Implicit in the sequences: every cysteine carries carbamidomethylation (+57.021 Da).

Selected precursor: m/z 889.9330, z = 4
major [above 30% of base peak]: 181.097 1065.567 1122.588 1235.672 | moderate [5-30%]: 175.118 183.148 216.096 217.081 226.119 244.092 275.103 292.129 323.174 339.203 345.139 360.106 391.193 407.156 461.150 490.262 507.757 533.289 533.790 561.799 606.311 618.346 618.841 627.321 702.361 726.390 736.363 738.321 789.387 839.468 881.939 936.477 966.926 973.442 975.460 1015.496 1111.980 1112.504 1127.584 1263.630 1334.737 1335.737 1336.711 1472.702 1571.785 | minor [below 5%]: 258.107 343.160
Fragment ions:
226.119: internal-PQ
275.103: b2-NH3
292.129: b2
323.174: internal-PPQ
339.203: internal-PQI
360.106: internal-DED
391.193: y3
407.156: b3
490.262: y4
533.289: y9 2+
533.790: y9 2+ iso1
561.799: y10 2+
618.346: y11 2+
627.321: y5
702.361: internal-PPQEHI
726.390: y6
839.468: y7
1065.567: y9
1111.980: b19 2+
1122.588: y10
1235.672: y11
1334.737: y12
1335.737: y12 iso1
Possible identities: {"YQDEDTPPQEHISPQITNEVIGPELVHVS(fo)EK": "40%", "something else": "60%"}
Neutral mass: 3555.703 Da

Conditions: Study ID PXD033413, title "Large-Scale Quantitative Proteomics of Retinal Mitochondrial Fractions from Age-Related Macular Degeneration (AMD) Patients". The sample derives from Homo sapiens. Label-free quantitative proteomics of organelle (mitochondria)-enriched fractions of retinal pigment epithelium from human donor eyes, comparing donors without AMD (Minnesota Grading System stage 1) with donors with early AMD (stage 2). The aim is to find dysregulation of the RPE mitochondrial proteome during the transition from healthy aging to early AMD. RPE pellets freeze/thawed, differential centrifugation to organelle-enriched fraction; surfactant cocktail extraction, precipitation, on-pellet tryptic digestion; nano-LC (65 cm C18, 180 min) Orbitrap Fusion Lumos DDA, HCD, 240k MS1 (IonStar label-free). Sample details: material: retinal pigment epithelium, organelle-enriched fraction; clinical group: early AMD (Minnesota Grading System stage 2). Proteolysis: trypsin. Acquired on Orbitrap Fusion Lumos.